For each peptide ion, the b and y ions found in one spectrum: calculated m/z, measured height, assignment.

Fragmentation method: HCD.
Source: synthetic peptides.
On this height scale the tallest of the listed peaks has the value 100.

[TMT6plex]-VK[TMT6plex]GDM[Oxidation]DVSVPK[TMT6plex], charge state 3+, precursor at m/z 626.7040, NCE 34
BEGIN PEAKS
237.168|7 (y2^2)
329.239|4 (b1)
343.752|4 (b2^2)
372.263|1 (b3^2)
376.276|7 (y1)
429.776|65 (b4^2)
473.328|100 (y2)
503.294|3 (b5^2)
560.807|41 (b6^2)
572.397|9 (y3)
610.341|19 (b7^2)
653.857|23 (b8^2)
659.429|18 (y4)
703.392|11 (b9^2)
758.497|16 (y5)
775.437|3 (y10^2)
858.545|2 (b4)
873.524|2 (y6)
1020.560|2 (y7)
1405.776|1 (b9)
END PEAKS

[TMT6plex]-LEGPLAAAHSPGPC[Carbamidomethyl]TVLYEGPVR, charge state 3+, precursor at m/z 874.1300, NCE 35
BEGIN PEAKS
175.119|13 (y1)
343.254|65 (b1)
371.240|3 (y3)
428.262|38 (y4)
472.297|18 (b2)
529.318|17 (b3)
545.316|14 (b9^2)
588.832|22 (b10^2)
626.371|4 (b4)
645.829|6 (y11^2)
665.869|3 (b12^2)
720.367|15 (y6)
722.866|17 (y13^2)
739.455|35 (b5)
810.492|53 (b6)
833.452|23 (y7)
881.529|64 (b7)
932.520|16 (y8)
952.567|96 (b8)
1033.568|19 (y9)
1089.625|14 (b9)
1176.657|10 (b10)
1193.598|8 (y10)
1223.635|4 (b22^2)
1290.651|21 (y11)
1347.673|25 (y12)
1444.725|100 (y13)
1531.757|23 (y14)
1668.816|3 (y15)
1739.853|2 (y16)
END PEAKS

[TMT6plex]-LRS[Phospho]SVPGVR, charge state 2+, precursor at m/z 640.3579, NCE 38
BEGIN PEAKS
175.119|94 (y1)
274.187|4 (y2)
331.209|5 (y3)
343.254|12 (b1)
426.731|3 (b5^2)
428.262|100 (y4)
469.234|2 (y8^2)
499.355|18 (b2)
527.330|10 (y5)
553.302|5 (b8^2)
614.362|25 (y6)
666.354|3 (b3)
781.360|2 (y7)
852.454|6 (b5)
1105.597|2 (b8)
END PEAKS

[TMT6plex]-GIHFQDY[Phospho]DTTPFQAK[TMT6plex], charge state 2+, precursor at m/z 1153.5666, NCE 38
BEGIN PEAKS
287.192|50 (b1)
376.276|78 (y1)
400.276|80 (b2)
447.313|59 (y2)
537.335|100 (b3)
575.371|32 (y3)
643.276|3 (b8^2)
684.403|34 (b4)
722.440|7 (y4)
812.462|22 (b5)
819.493|95 (y5)
920.540|12 (y6)
927.489|35 (b6)
1021.588|21 (y7)
1136.615|7 (y8)
1170.518|4 (b7)
1285.545|12 (b8)
1379.645|5 (y9)
1487.641|3 (b10)
1859.820|3 (b13)
END PEAKS

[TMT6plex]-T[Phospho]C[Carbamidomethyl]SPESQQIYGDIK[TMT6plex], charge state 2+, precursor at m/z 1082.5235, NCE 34
BEGIN PEAKS
376.276|59 (y1)
411.184|16 (b1)
489.360|100 (y2)
571.215|3 (b2)
604.387|10 (y3)
658.247|6 (b3)
661.408|37 (y4)
753.904|3 (y11^2)
824.472|43 (y5)
884.342|3 (b5)
937.556|16 (y6)
1065.614|13 (y7)
1099.433|2 (b7)
1193.673|5 (y8)
1227.491|4 (b8)
1280.705|11 (y9)
1340.575|2 (b9)
1409.747|2 (y10)
1506.800|19 (y11)
1560.660|2 (b11)
1593.832|5 (y12)
1675.687|2 (b12)
1753.863|3 (y13)
END PEAKS

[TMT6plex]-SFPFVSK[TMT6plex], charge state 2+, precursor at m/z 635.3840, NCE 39
BEGIN PEAKS
317.202|100 (b1)
376.276|99 (y1)
463.308|59 (y2)
464.271|53 (b2)
562.376|30 (y3)
708.392|22 (b4)
709.445|15 (y4)
806.497|77 (y5)
894.492|8 (b6)
953.566|9 (y6)
END PEAKS

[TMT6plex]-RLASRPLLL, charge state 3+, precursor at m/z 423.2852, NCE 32
BEGIN PEAKS
132.102|100 (y1)
193.639|65 (b1^2)
245.186|40 (y2)
250.181|5 (b2^2)
285.700|15 (b3^2)
329.216|10 (b4^2)
385.250|60 (y7^2)
407.266|25 (b5^2)
455.323|10 (y4)
455.793|10 (b6^2)
512.335|35 (b7^2)
568.877|20 (b8^2)
698.456|15 (y6)
769.493|20 (y7)
882.577|20 (y8)
END PEAKS

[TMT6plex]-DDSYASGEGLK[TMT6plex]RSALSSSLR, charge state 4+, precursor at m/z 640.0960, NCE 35
BEGIN PEAKS
175.119|100 (y1)
345.197|17 (b1)
460.224|50 (b2)
501.977|83 (y12^3)
547.256|67 (b3)
549.299|17 (y5)
700.053|33 (y18^3)
710.319|50 (b4)
738.396|17 (y19^3)
757.394|33 (b18^3)
781.357|17 (b5)
795.088|33 (b19^3)
END PEAKS

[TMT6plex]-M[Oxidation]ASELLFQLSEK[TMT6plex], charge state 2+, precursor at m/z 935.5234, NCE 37
BEGIN PEAKS
376.276|100 (y1)
377.206|27 (b1)
448.243|12 (b2)
505.318|42 (y2)
535.275|8 (b3)
592.350|96 (y3)
664.317|27 (b4)
705.434|65 (y4)
777.401|23 (b5)
833.493|50 (y5)
890.485|19 (b6)
980.561|65 (y6)
1037.554|8 (b7)
1093.646|35 (y7)
1165.612|8 (b8)
1206.729|19 (y8)
1335.772|12 (y9)
1422.804|12 (y10)
1493.841|15 (y11)
END PEAKS